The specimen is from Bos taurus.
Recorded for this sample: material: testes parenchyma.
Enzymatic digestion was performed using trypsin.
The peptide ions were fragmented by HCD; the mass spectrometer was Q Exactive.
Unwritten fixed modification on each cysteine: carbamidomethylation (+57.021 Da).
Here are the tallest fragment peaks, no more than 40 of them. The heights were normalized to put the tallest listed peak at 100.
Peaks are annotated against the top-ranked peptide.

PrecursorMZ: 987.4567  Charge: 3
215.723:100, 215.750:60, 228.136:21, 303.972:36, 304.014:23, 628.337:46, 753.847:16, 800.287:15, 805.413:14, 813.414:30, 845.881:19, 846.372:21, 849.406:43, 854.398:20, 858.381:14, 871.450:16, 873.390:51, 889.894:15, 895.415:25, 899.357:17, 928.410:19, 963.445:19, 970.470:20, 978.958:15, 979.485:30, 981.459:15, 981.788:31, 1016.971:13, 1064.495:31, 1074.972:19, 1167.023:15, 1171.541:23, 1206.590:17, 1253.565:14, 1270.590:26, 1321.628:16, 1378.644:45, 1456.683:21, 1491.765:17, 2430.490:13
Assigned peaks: y5 628.337; y7 813.414; y10 1171.541; y11 1270.590; y15++ 854.398; y16++ 889.894; y22++ 1206.590; b7 800.287; b8 899.357; b16++ 845.881; b17++ 895.415; b19++ 1016.971; b22++ 1167.023; y11-NH3 1253.565; parent-H2O+++ 981.459; parent-NH3+++ 981.788
Shortlist:
1. STEACHNVGLLAHDGQVNEDGQPNLER: probable
Mods: only the fixed ones | Monoisotopic mass: 2959.3479 Da | Matched intensity: 33% | Protein's organism: Bos taurus | Precursor neutral mass: 2959.348 Da | Residues the ladder does not order: S1-C5, H6-N7, G9-L11, H13-Q16, N18-E19, G21-Q22, P23-R27